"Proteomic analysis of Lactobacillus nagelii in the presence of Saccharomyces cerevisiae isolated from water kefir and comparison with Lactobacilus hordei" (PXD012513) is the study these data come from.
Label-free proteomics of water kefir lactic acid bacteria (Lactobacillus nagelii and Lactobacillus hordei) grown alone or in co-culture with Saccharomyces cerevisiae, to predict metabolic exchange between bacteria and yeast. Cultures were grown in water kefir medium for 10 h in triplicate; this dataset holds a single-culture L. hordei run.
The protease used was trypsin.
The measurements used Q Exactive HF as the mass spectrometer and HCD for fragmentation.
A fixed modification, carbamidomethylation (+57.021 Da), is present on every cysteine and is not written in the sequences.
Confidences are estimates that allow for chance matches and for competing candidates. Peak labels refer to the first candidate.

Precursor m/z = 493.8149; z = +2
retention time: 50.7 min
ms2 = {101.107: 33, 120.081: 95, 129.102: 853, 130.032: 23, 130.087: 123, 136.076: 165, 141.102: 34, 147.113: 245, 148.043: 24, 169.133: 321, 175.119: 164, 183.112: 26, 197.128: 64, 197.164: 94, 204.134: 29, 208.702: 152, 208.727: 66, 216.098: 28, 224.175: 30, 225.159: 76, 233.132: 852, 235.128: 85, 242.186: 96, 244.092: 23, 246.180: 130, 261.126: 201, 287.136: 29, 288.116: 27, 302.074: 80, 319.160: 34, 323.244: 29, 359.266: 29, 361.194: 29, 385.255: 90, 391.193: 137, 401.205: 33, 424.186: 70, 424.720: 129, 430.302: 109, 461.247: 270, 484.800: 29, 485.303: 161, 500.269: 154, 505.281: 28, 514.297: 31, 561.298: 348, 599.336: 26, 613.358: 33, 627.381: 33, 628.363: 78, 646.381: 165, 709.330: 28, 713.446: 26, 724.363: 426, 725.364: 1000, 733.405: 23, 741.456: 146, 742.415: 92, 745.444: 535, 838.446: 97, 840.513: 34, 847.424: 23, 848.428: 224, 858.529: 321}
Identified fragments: 147.113 y1; 246.180 y2; 359.266 y3; 430.302 y4; 646.381 y6; 745.444 y7; 858.529 y8; 242.186 b2; 628.363 b6; 741.456 b7; 840.513 b8; 129.102 y1-H2O; 130.087 y1-NH3; 224.175 b2-H2O; 225.159 b2-NH3; 323.244 b3-H2O; 101.107 a1; 485.303 prec-NH3(2+); 401.205 internal-TDAL
Best candidate: KLVTDALVK (near certain)
Elemental formula: C45H83N11O13
Monoisotopic mass: 985.6172 Da
Explained intensity: 35%
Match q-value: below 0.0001
Protein: Arginine--tRNA ligase (argS, A0A3S6QN44)
Taxon: Liquorilactobacillus hordei
Neutral mass: 985.615 Da
Residues the ladder does not order: T4-D5